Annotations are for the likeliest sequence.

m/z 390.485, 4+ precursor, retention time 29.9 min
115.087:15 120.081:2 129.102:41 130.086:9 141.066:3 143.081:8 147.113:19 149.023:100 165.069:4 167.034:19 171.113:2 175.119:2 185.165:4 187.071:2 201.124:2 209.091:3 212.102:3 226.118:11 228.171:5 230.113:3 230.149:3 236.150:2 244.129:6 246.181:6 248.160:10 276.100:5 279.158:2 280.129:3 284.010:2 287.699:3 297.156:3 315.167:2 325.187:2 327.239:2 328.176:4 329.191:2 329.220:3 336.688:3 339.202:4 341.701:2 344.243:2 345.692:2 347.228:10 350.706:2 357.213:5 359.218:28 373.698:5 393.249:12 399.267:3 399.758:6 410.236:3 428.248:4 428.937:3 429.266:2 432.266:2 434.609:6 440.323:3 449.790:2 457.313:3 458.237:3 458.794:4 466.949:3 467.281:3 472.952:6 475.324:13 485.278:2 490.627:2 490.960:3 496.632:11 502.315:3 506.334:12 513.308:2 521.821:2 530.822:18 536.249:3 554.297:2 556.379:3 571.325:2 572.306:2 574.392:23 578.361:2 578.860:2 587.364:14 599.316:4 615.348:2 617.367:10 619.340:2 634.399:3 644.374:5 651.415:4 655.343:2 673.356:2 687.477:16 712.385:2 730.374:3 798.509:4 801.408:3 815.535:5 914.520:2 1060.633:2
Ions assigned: a2 115.087, b2 143.081, a3 230.113, y7-H2O++ 399.267, y7-NH3++ 399.758, y12+++ 434.609, y8-H2O++ 449.790, y4-NH3 457.313, y8++ 458.794, y13+++ 472.952, y14+++ 496.632, y9++ 502.315, y10-H2O++ 521.821, y10++ 530.822, y5-NH3 556.379, y11-H2O++ 578.361, y11-NH3++ 578.860, y11++ 587.364, y12++ 651.415, y7-NH3 798.509, y7 815.535, y10 1060.633
Match: AADKLGSTQ(deam)IVKILT (prob. 90%)
PTMs: deamidation on Q9
Formula: C69H123N17O23
Share of listed intensity explained: 20%
Source protein: BPI fold-containing family B member 1 (BPIFB1, Q8TDL5)
Precursor neutral mass: 1557.911 Da
Order not fixed by the main ion series: Q9-T15

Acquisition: The specimen is from Homo sapiens. Dissociation method: HCD.